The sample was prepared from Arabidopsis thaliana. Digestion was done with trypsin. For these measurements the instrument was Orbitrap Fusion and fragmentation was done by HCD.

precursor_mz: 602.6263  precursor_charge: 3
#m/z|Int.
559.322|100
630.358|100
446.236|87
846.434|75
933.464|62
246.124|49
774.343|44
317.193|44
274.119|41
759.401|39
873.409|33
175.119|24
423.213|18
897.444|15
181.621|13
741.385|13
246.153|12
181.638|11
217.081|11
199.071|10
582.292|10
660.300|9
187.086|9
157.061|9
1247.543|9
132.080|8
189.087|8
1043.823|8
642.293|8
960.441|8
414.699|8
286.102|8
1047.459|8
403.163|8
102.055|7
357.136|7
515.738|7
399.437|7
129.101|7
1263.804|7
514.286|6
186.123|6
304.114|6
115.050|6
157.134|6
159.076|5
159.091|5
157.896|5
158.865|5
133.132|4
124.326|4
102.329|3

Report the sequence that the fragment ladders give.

Since the precursor at m/z 602.6263 has charge 3+, its neutral mass is 1804.857 Da.

The y ions, taken from the C-terminus, build up from water plus a proton (19.018):
y1 175.119: +156.101 = R
y3 317.193: +142.074 = tentatively A + A
y4 446.236: +129.043 = E
y5 559.322: +113.086 = L/I
y6 630.358: +71.036 = A
y7 759.401: +129.043 = E
y8 846.434: +87.033 = S
y9 933.464: +87.030 = S
Final y -> MH+: 872.40 = an unread stretch

Reading the b ions from the N-terminus, with a proton (1.007) as the start:
b2 274.119: +273.112 = a gap that fits S + W (order open)
b3 403.163: +129.044 = E
b5 660.300: +257.137 = a gap that fits E + K, or R + T (order open)
b6 774.343: +114.043 = N
b7 873.409: +99.066 = V
b8 960.441: +87.032 = S

Putting the steps together: <273.112>E<257.137>NVSSEALE<142.074>R. This is not a full sequence. L stands for leucine or isoleucine, which have the same mass.

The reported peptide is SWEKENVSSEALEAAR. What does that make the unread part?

273.112 = SW (calculated 273.111)
257.137 = KE (calculated 257.138)
142.074 = AA (calculated 142.074)
The whole peptide comes to 1804.859 Da, against 1804.857 measured.

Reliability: 0.99
Fragment matches: 559.322 is y5 | 630.358 is y6 | 446.236 is y4 | 846.434 is y8 | 933.464 is y9 | 246.124 is a2 | 774.343 is b6 | 317.193 is y3 | 274.119 is b2 | 759.401 is y7 | 873.409 is b7 | 175.119 is y1 | 741.385 is y7-H2O | 217.081 is SE internal | 199.071 is SE-H2O internal | 660.300 is b5 | 189.087 is SE-CO internal | 642.293 is b5-H2O | 960.441 is b8 | 286.102 is SSE-H2O internal | 403.163 is b3 | 102.055 is Imm-E | 304.114 is SSE internal | 159.091 is Imm-W